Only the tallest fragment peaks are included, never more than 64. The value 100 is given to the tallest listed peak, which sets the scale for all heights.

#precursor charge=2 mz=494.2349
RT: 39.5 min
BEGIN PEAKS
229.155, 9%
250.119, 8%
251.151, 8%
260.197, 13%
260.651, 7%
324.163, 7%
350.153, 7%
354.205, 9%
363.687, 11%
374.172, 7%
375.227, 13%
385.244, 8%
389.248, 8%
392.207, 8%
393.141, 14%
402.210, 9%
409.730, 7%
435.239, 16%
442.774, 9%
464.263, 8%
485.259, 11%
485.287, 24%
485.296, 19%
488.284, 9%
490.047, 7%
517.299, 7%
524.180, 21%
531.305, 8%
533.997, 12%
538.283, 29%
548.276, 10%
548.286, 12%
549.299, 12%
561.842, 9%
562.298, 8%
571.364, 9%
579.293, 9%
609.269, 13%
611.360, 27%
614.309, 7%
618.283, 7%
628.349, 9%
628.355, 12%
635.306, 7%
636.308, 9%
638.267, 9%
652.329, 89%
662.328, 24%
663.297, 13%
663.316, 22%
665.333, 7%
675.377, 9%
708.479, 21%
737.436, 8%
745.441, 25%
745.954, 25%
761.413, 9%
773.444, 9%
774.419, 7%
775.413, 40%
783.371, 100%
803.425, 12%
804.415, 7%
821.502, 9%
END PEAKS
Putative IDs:
* GFMNYDLK (prob. 0.99)
PTMs: none; Intensity explained: 31%; Backbone bonds with an ion: 5 of 7; Protein: Membrane protein (CE91St7_17410, A0A076IZG6); Species: Phocaeicola dorei; Residues the ladder does not order: G1-F2, L7-K8
Peak identities: {"260.197": "y2", "375.227": "y3", "393.141": "internal NYD", "524.180": "internal MNYD", "538.283": "y4", "635.306": "y5-NH3", "652.329": "y5", "783.371": "y6"}

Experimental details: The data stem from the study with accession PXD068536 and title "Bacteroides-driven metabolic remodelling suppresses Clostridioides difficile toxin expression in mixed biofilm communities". The biological source of the sample is Phocaeicola dorei CL02T00C15. The sample: strain: CL02T00C15; medium: SAB+ broth. The protease here was trypsin. What were the spectra measured on? timsTOF Pro.